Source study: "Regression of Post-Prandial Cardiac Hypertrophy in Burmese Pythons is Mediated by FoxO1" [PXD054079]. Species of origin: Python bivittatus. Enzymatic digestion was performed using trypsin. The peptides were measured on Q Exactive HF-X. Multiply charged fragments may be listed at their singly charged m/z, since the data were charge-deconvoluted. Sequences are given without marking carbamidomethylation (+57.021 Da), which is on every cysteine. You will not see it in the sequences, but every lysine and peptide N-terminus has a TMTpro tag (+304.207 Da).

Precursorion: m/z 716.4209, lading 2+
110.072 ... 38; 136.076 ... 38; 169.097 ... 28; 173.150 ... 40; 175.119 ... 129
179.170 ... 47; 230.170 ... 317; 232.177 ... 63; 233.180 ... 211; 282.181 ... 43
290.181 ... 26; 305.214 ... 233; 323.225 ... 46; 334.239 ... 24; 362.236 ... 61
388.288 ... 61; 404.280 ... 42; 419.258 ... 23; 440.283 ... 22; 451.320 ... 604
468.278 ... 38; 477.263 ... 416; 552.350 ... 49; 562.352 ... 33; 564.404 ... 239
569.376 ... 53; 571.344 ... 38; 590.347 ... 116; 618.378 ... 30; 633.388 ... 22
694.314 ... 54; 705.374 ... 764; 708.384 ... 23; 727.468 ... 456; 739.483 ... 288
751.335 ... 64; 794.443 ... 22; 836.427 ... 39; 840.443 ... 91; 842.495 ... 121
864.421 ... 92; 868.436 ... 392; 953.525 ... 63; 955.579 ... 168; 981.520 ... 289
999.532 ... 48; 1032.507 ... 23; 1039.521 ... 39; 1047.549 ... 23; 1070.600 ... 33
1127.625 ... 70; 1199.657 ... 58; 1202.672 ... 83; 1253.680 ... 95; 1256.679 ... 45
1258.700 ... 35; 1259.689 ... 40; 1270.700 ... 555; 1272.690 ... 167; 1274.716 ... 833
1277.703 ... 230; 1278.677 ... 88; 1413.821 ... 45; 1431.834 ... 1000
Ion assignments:
  451.32 y1 +K
  564.40 y2 +L
  727.47 y3 +Y
  842.50 y4 +D
  955.58 y5 +L
  1070.60 y6 +D
  362.24 b1 +G
  477.26 b2 +D
  590.35 b3 +L
  705.37 b4 +D
  868.44 b5 +Y
  981.52 b6 +L
  334.24 a1
  562.35 a3
  840.44 a5
  953.53 a6
  1431.83 parent
  136.08 immonium Y
  305.21 intact tag
Peptide: GDLDYLK
Posterior probability: 99%
Lower-ranked matches: none in contention
Chemical formula: C53[13C]14H108N10[15N]4O19 | Theoretical neutral mass: 1430.8266 Da | Precursor mass error: +0.4 ppm | Share of listed intensity explained: 54% | Cleavages seen: 6 of 6 | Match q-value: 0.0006 | From protein: Xin actin-binding repeat-containing protein 1-like (LOC103065898, A0A9F5MTW9) | Residues: 1291-1297 | Species: Python bivittatus | Precursor neutral mass: 1430.827 Da | Residues whose order the peaks leave open: none